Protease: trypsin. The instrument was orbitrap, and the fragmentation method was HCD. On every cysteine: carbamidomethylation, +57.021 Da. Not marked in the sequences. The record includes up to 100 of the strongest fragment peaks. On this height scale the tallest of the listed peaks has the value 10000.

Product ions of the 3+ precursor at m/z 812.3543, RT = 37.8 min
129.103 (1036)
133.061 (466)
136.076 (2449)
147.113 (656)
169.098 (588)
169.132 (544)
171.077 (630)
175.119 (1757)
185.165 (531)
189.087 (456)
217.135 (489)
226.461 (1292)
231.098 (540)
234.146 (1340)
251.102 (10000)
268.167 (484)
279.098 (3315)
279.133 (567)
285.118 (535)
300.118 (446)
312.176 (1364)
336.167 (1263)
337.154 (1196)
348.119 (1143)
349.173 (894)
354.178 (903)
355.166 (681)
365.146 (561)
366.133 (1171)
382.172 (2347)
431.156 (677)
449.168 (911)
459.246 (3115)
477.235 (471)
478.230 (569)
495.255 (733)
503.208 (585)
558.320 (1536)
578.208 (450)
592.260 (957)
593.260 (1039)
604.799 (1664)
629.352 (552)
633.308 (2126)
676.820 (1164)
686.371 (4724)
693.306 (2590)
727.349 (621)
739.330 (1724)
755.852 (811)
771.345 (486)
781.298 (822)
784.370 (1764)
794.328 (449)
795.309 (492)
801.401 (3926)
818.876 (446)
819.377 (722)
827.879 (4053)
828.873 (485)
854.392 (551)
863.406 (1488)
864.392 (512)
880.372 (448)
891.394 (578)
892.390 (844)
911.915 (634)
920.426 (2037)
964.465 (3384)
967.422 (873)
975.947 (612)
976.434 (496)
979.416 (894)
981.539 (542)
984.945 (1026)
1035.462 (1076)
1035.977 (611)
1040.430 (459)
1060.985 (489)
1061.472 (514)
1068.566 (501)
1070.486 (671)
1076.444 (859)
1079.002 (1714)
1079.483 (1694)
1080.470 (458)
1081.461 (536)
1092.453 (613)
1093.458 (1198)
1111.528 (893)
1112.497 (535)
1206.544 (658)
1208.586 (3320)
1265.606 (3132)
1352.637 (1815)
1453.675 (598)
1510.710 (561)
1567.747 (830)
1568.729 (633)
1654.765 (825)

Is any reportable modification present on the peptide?
Nope.

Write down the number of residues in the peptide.
Peptide length = 23 residues.

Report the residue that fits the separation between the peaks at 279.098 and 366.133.
Subtraction gives 87.035, which matches the residue mass of serine (S) (87.032).

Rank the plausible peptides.
DYSTENASGGTSGPFYDGAVFHR
Assignment confidence: high, 99%

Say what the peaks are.
y1 = 175.119; y2 = 312.176; y3 = 459.246; y4 = 558.320; y5 = 629.352; y6 = 686.371; y7 = 801.401; y8 = 964.465; y9 = 1111.528; y10 = 1208.586; y10(2+) = 604.799; y11 = 1265.606; y11(2+) = 633.308; y12 = 1352.637; y12(2+) = 676.820; y13 = 1453.675; y13(2+) = 727.349; y14 = 1510.710; y14(2+) = 755.852; y15 = 1567.747; y15(2+) = 784.370; y16 = 1654.765; y16(2+) = 827.879; y17(2+) = 863.406; y18(2+) = 920.426; y19(2+) = 984.945; y20(2+) = 1035.462; y21(2+) = 1079.002; b2 = 279.098; b3 = 366.133; b7 = 781.298; y16-18(2+) = 818.876; y16-17(2+) = 819.377; y17-18(2+) = 854.392; y18-17(2+) = 911.915; y19-18(2+) = 975.947; y19-17(2+) = 976.434; y21-17(2+) = 1070.486; b3-18 = 348.119; b4-18 = 449.168; b5-18 = 578.208; a2 = 251.102; int(ST-18) = 171.077; int(ST) = 189.087; int(TE) = 231.098; immonium Y = 136.076

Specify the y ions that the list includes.
y1, y2, y3, y4, y5, y6, y7, y8, y9, y10, y11, y12, y13, y14, y15, y16, y17, y18, y19, y20 and y21.